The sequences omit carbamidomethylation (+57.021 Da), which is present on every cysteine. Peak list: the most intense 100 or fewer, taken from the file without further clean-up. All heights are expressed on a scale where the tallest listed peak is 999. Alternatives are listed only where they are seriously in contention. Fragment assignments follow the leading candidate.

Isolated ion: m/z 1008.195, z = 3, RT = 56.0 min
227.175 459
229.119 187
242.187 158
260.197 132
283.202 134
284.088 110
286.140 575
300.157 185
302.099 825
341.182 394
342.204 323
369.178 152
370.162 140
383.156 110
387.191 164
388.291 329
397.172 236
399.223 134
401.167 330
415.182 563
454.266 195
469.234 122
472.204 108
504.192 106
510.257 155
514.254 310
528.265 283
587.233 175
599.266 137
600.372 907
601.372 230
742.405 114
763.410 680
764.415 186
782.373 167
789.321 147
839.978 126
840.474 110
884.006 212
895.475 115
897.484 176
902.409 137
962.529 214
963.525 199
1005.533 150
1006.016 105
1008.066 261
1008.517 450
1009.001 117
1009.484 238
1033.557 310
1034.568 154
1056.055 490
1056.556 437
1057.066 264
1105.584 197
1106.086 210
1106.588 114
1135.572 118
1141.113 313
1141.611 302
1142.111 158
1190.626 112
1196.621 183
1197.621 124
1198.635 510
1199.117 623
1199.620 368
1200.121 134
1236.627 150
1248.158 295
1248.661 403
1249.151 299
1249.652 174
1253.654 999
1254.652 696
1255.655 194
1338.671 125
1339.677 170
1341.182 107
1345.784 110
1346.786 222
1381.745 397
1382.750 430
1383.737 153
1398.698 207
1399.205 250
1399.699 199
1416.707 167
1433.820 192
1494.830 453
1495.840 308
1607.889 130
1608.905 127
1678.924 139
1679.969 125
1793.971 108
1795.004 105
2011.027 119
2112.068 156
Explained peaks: b2 227.175, internal LD 229.119, y2-H2O 242.187, y2 260.197, internal DGE-H2O 284.088, internal LDG 286.140, internal DAI 300.157, internal DGE 302.099, internal PDK 341.182, b3 342.204, y3 388.291, b4 399.223, internal DGEV 401.167, internal LDGE 415.182, internal PDKL 454.266, b5-H2O 510.257, b5 528.265, y5 600.372, y5 isotope 601.372, y15++ 839.978, y15++ isotope 840.474, y16++ 897.484, y8 962.529, y8 isotope 963.525, y18++ 1005.533, y9 1033.557, y9 isotope 1034.568, y19++ 1056.055, y19++ isotope 1056.556, y19++ 2nd isotope 1057.066, y20++ 1105.584, y20++ isotope 1106.086, y20++ 2nd isotope 1106.588, y21++ 1141.113, y21++ isotope 1141.611, y21++ 2nd isotope 1142.111, y10 1196.621, y10 isotope 1197.621, y22++ 1198.635, y11-NH3 1236.627, y23++ 1248.158, y23++ isotope 1248.661, y11 1253.654, y11 isotope 1254.652, y11 2nd isotope 1255.655, y25++ 1341.182, y12 1381.745, y12 isotope 1382.750, y26++ 1398.698, y26++ isotope 1399.205, y26++ 2nd isotope 1399.699, y13 1494.830, y13 isotope 1495.840, y14 1607.889, y14 isotope 1608.905, y15 1678.924, y16 1793.971
Proposed sequence: LLDGEVDAVTTDDAILKGYAAQYPDKLK - secure, 99%
PTMs: none
Molecular formula: C135H216N32O46
Theoretical neutral mass: 3021.5546 Da
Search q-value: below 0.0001
Order not shown by the fragments: T11-D12, A21-Y23, P24-D25, L27-K28

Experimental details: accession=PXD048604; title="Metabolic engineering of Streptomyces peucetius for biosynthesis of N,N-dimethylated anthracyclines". The specimen is from Streptomyces peucetius subsp. caesius. The peptides come from proteins digested with trypsin. Mass spectrometer: Q Exactive HF. Fragmentation method: HCD.